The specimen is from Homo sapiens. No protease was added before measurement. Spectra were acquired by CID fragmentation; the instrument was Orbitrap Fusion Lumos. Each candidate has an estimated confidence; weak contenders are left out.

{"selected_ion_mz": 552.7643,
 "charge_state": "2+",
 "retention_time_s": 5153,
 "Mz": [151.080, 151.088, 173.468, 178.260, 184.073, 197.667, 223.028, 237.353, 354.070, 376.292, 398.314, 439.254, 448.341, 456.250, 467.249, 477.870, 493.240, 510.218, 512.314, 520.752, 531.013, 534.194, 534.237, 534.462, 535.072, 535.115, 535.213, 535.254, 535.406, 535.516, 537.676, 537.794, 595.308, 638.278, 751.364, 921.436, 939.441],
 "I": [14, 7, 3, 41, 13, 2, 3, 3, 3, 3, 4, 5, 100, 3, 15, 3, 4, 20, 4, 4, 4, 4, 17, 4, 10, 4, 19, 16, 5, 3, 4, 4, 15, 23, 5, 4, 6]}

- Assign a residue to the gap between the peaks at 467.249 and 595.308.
  The gap amounts to 128.059; the matching residue is glutamine (Q) at residue mass 128.059.

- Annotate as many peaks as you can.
  510.22	y4
638.28	y5 +Q
751.36	y6 +L
467.25	b4
595.31	b5 +Q
939.44	b8 +TQD
921.44	b8-H2O
439.25	a4

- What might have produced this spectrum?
  (-17.03)-QELLQTQDF, 99%

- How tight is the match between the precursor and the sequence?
  Calc. m/z 552.7640, error +0.5 ppm.

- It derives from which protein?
  EH domain-containing protein 1 (EHD1, Q9H4M9), residues 360 to 368.